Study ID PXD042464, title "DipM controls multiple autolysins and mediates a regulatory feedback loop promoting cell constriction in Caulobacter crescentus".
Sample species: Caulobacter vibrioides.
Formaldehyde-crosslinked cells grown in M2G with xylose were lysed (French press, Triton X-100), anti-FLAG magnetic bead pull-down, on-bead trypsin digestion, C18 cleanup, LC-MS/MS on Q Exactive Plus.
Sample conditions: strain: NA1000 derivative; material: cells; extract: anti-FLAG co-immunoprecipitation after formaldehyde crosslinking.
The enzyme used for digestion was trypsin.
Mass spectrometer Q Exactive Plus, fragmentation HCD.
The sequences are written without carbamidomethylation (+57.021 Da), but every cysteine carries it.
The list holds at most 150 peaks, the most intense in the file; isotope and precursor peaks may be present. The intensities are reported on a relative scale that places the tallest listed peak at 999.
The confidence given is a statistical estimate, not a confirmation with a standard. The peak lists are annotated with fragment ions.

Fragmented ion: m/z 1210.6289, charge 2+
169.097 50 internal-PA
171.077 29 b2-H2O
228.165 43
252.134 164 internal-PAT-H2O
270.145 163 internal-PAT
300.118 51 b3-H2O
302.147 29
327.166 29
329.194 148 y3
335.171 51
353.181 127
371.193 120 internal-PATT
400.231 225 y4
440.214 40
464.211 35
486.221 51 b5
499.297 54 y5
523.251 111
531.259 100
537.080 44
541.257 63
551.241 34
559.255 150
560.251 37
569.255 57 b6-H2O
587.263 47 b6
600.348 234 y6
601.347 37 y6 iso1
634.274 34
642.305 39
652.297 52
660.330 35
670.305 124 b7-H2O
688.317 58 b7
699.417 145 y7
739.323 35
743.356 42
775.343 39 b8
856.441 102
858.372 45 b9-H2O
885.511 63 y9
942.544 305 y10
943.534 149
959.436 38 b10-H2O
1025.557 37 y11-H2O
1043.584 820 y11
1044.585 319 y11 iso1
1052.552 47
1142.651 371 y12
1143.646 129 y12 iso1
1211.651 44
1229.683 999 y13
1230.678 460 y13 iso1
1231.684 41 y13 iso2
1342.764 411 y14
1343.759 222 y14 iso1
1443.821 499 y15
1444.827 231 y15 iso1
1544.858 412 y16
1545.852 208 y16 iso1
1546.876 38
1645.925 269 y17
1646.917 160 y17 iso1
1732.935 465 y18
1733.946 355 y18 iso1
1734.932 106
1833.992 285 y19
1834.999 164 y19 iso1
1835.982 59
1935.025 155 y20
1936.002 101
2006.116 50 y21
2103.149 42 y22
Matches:
  TSEPATTSTTTLSVTGSVVTVAGPR, very strong, 99%
PTMs: none
Chemical formula: C101H174N28O40
Calculated mass: 2419.2442 Da
Intensity explained: 84%
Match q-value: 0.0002
From protein: Cell division protein DipM (dipM, A0A0H3C9Q9)
Neutral mass: 2419.243 Da
Peptide ends: one end was not made by the enzyme